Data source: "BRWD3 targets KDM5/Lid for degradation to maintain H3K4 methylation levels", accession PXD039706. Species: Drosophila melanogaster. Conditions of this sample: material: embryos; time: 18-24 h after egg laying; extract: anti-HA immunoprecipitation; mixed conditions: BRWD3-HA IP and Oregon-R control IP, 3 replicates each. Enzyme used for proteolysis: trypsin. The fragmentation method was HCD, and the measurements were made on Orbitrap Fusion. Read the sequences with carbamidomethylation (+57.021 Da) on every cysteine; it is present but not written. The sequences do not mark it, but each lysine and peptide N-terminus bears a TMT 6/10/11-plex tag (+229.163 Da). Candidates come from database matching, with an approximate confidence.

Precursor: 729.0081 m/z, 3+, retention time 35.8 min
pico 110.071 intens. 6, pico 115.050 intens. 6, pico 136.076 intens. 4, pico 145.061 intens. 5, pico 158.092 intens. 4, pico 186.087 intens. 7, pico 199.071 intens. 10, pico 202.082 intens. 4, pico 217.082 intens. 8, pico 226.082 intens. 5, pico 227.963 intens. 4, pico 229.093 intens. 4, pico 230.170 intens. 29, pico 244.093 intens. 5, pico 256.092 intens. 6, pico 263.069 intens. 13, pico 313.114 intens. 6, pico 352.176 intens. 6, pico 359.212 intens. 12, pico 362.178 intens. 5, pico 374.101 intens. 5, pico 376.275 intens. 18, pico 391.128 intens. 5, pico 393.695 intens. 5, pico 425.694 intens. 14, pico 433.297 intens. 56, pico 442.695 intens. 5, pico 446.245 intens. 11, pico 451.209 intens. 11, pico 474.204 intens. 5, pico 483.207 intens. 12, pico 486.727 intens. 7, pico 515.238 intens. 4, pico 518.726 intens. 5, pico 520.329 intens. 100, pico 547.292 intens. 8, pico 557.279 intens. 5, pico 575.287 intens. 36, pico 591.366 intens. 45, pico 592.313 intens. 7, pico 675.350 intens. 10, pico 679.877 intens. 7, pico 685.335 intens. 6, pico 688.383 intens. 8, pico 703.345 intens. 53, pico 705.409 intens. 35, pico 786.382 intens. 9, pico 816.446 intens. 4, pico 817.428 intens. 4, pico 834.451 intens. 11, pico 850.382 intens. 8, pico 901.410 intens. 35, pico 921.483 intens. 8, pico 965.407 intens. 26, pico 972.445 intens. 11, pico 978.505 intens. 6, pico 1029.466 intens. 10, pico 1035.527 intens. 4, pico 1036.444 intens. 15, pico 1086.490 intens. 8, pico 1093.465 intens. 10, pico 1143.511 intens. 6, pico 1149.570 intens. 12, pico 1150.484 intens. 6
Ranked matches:
#1 ESEQM[+15.9949]DAGGGGSENASGK, 0.99
Formula: C80[13C]8H143N23[15N]2O37S; Precursor mass error: +0.8 ppm; Share of listed intensity explained: 85%; Bond coverage: 17 of 17; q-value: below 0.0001; Species: Drosophila melanogaster; Precursor neutral mass: 2184.002 Da; Order taken from the database: none
Identified fragments:
int GG 115.050
int GS 145.061
int NA-CO 158.092
int NA 186.087
int SE-H2O 199.071
int GGS 202.082
int SE 217.082
int EN-H2O 226.082
int GGGG 229.093
whole tag 230.170
int EN 244.093
int M[+15.9949]D 263.069
b(1) 359.212
y(1) 376.275
int QM[+15.9949]D 391.128
y(2) 433.297
b(2) 446.245
y(3) 520.329
a(3) 547.292
b(3)-H2O 557.279
b(3) 575.287
y(4) 591.366
a(4) 675.350
b(4)-H2O 685.335
y(5)-NH3 688.383
b(4) 703.345
y(5) 705.409
b(5)-CH4SO 786.382
y(6)-H2O 816.446
y(6)-NH3 817.428
y(6) 834.451
b(5) 850.382
b(6)-CH4SO 901.410
y(7) 921.483
b(6) 965.407
b(7)-CH4SO 972.445
y(8) 978.505
b(8)-CH4SO 1029.466
y(9) 1035.527
b(7) 1036.444
b(9)-CH4SO 1086.490
b(8) 1093.465
b(10)-CH4SO 1143.511
y(11) 1149.570
b(9) 1150.484